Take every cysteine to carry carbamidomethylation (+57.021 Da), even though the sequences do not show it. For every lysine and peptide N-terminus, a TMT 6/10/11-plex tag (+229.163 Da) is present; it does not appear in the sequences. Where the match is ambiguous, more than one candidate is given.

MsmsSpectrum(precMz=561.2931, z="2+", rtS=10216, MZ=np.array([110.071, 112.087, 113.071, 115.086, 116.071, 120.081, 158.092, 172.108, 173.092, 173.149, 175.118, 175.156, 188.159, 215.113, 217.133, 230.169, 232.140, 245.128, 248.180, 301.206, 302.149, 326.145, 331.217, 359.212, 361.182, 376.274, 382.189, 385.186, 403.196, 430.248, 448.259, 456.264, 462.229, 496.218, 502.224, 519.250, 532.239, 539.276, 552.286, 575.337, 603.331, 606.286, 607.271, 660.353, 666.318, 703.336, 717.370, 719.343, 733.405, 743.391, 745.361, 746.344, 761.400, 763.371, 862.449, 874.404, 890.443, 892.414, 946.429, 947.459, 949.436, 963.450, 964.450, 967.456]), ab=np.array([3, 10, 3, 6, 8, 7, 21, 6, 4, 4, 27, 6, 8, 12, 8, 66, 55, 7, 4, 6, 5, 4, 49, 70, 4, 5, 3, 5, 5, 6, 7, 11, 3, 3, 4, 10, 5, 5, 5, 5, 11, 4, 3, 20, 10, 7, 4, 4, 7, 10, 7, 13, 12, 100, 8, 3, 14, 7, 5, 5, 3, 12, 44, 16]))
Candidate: EPFGTEGR
ID confidence: very high
Mass error: +0.1 ppm | Share of listed intensity explained: 75% | Cleavages seen: 7 of 7 | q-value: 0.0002 | Source protein: glucose-6-phosphate dehydrogenase (NADP(+)) (CHLRE_17g725550v5, A0A2K3CQK6) | Protein positions: 191-198 | Taxon: Chlamydomonas reinhardtii | Neutral mass: 1120.572 Da | Order not shown by the fragments: none
Peaks accounted for: R-NH3 immonium = 112.087, F immonium = 120.081, y1-NH3 = 158.092, y1 = 175.118, y2-NH3 = 215.113, int(PF-CO) = 217.133, cleaved tag = 230.169, y2 = 232.140, int(PF) = 245.128, int(PFG) = 302.149, a1 = 331.217, b1 = 359.212, y3 = 361.182, y7^2 = 382.189, int(PFGT) = 403.196, b2 = 456.264, y4 = 462.229, y5-NH3 = 502.224, y5 = 519.250, int(PFGTE) = 532.239, parent-H2O^2 = 552.286, a3 = 575.337, b3 = 603.331, b4 = 660.353, y6 = 666.318, a5 = 733.405, b5-H2O = 743.391, y7-H2O = 745.361, y7-NH3 = 746.344, b5 = 761.400, y7 = 763.371, a6 = 862.449, b6 = 890.443, b7 = 947.459

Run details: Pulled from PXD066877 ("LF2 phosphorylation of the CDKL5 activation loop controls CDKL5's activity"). The sample material stems from Chlamydomonas reinhardtii. Sample conditions: method: TMT 6-plex, Q Exactive Plus. Proteins were digested with trypsin. Dissociation method: HCD.